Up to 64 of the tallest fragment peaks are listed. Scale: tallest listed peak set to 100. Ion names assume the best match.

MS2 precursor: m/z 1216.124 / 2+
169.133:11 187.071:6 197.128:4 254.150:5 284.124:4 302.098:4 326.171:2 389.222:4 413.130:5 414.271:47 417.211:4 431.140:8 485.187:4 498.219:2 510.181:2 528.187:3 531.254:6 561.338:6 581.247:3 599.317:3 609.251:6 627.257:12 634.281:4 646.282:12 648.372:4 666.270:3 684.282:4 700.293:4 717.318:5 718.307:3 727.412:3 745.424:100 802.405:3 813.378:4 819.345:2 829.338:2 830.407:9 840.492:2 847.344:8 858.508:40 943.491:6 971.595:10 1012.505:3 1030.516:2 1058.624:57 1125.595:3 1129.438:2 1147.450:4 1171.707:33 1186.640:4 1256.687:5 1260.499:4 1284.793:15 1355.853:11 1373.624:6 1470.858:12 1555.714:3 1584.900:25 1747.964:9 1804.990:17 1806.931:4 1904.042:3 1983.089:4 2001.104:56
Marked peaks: 414.27: y4; 561.34: y5 +F; 648.37: y6 +S; 745.42: y7 +P; 858.51: y8 +L; 971.60: y9 +I; 1058.62: y10 +S; 1171.71: y11 +I; 1284.79: y12 +L; 1470.86: y14 +DA; 1584.90: y15 +N; 1747.96: y16 +Y; 1804.99: y17 +G; 1904.04: y18 +V; 2001.10: y19 +P; 302.10: b3 +EDG; 431.14: b4 +E; 627.26: b6 +PV; 684.28: b7 +G; 847.34: b8 +Y; 1147.45: b11 +NDA; 1373.62: b13 +LI; 727.41: y7-H2O; 840.49: y8-H2O; 1983.09: y19-H2O; 413.13: b4-H2O; 510.18: b5-H2O; 609.25: b6-H2O; 666.27: b7-H2O; 829.34: b8-H2O; 1129.44: b11-H2O; 1555.71: b15-H2O; 169.13: int(PV-CO); 187.07: int(GE); 197.13: int(PV); 254.15: int(PVG); 284.12: int(GEP); 326.17: int(EPV); 417.21: int(PVGY); 531.25: int(PVGYN); 599.32: int(PSFPGI); 646.28: int(PVGYND)
Proposed peptides:
* EDGEPVGYNDALISILPSFPGIK: 0.95
* EDGEPVGYNDALITVLPSFPGIK: 0.05
Modified residues: none
Calculated monoisotopic mass: 2430.2319 Da
Matched intensity: 86%
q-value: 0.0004
Order not shown by the fragments: E1-G3, D10-A11, P20-K23

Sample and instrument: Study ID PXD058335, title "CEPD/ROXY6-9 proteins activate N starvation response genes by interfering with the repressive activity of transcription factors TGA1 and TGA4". The sample derives from Arabidopsis thaliana. Conditions of this sample: strain: Col-0; material: root; treatment: biotin 150 µM, 1 h; extract: streptavidin pull-down of biotinylated proteins. Protease for the digest: trypsin. Recorded on Q Exactive HF. Fragment peaks have been charge-reduced to 1+ wherever their charge could be determined.